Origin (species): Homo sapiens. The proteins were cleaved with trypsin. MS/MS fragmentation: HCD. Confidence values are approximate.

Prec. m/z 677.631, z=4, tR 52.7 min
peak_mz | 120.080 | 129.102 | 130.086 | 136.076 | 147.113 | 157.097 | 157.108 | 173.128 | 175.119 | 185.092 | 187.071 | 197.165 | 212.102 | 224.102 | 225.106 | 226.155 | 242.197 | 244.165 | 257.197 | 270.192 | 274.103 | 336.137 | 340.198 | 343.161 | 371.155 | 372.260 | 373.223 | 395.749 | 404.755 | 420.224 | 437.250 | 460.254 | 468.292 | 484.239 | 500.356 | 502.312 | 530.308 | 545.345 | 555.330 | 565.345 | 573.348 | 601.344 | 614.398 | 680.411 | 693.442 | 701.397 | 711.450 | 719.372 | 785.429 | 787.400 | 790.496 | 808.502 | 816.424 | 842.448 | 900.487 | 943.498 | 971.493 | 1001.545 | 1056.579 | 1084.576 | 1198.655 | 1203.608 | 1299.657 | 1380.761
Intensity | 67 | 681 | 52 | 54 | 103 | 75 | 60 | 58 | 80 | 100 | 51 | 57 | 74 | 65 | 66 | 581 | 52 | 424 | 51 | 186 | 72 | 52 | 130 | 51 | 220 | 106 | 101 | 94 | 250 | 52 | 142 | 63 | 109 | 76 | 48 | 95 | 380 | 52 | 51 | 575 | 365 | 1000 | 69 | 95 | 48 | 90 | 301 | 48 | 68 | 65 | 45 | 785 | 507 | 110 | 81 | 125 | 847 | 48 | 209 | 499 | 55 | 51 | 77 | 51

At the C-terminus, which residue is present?
K, lysine.

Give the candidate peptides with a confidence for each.
RIPYAPSGEIPKFSLQDPPNKKPK
Confidence in the match: 99%

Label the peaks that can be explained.
immonium F	120.080
y1-18	129.102
y1-17	130.086
immonium Y	136.076
y1	147.113
internal PS-28	157.097
b3-18^2+	175.119
internal PS	185.092
internal GE	187.071
internal PN	212.102
y2-18	226.155
a2	242.197
y2	244.165
internal KK	257.197
b2	270.192
internal SGE	274.103
internal PNK	340.198
internal PSGE	371.155
y3	372.260
internal PKF	373.223
y7^2+	404.755
b12^3+	437.250
internal PKFS	460.254
internal PNKK	468.292
internal PSGEI	484.239
y4	500.356
a4	502.312
b4	530.308
internal PPNKK	565.345
a5	573.348
b5	601.344
y5	614.398
internal PKFSLQ	701.397
y6	711.450
b7	785.429
y7	808.502
b8	842.448
a9	943.498
b9	971.493
a10	1056.579
b10	1084.576
y12-18	1380.761

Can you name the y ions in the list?
y1, y2, y3, y4, y5, y6 and y7.

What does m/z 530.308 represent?
The signal at m/z 530.308 corresponds to b4, namely the first 4 residues (RIPY), charge 1+.

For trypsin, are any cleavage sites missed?
After R1, K12 and K21; 3 in total.